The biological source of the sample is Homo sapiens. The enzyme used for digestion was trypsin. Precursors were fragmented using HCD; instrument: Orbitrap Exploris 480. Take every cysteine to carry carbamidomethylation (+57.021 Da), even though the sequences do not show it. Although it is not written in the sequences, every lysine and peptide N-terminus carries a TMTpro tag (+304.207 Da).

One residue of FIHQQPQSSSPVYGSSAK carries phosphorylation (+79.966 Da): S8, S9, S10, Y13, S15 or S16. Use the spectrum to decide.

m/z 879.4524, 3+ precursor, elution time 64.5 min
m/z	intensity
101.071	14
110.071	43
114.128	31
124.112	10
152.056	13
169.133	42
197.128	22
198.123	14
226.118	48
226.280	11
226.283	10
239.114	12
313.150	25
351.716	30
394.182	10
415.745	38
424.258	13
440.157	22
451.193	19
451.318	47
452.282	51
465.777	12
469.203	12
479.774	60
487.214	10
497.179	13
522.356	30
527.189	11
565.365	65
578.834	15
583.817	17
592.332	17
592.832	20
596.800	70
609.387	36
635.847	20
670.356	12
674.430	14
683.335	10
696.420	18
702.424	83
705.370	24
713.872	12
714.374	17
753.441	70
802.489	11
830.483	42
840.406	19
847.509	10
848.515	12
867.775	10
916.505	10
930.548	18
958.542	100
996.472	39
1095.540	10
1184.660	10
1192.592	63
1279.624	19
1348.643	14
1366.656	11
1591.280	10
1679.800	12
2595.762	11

The residue carrying it is Y13: FIHQQPQSSSPVY[+79.9663]GSSAK. ion(s): y4 at 696.420 and y5 at 753.441 | fits: Y13 | does not fit: S15. Checked against y8++ at 596.800, y6 at 996.472 and y8 at 1192.592: Y13 fits, no fit for S10. The assignment to Y13 agrees with y3 at 609.387, y4 at 696.420 and y5 at 753.441, while the assignment to S16 does not.

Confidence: 99%
Interpreted peaks:
m/z 958.542: b5
m/z 702.424: b3
m/z 596.800: y8++
m/z 753.441: y5
m/z 565.365: b2
m/z 1192.592: y8
m/z 479.774: b5++
m/z 452.282: b1
m/z 226.118: int(QP)
m/z 451.318: y1
m/z 110.071: immonium H
m/z 169.133: int(PV-CO)
m/z 830.483: b4
m/z 996.472: y6
m/z 415.745: b4++
m/z 609.387: y3
m/z 522.356: y2
m/z 351.716: b3++
m/z 313.150: int(PQS)
m/z 440.157: int(PVY[+79.9663])
m/z 197.128: int(PV)
m/z 635.847: b8++
m/z 592.832: b7++ isotope
m/z 1279.624: y9
m/z 930.548: a5
m/z 696.420: y4
m/z 714.374: b10-H2O++ isotope
m/z 583.817: b7-NH3++
m/z 592.332: b7++
m/z 674.430: a3
m/z 198.123: int(QP-CO)
m/z 101.071: immonium Q
m/z 1348.643: y10-H2O
m/z 497.179: int(PVY[+79.9663]G)
m/z 713.872: b10-H2O++
m/z 670.356: b9-H2O++
m/z 527.189: int(SPVY[+79.9663])
m/z 1366.656: y10
m/z 802.489: a4
m/z 1095.540: y7
m/z 394.182: int(HQQ)
m/z 487.214: int(PQSSS)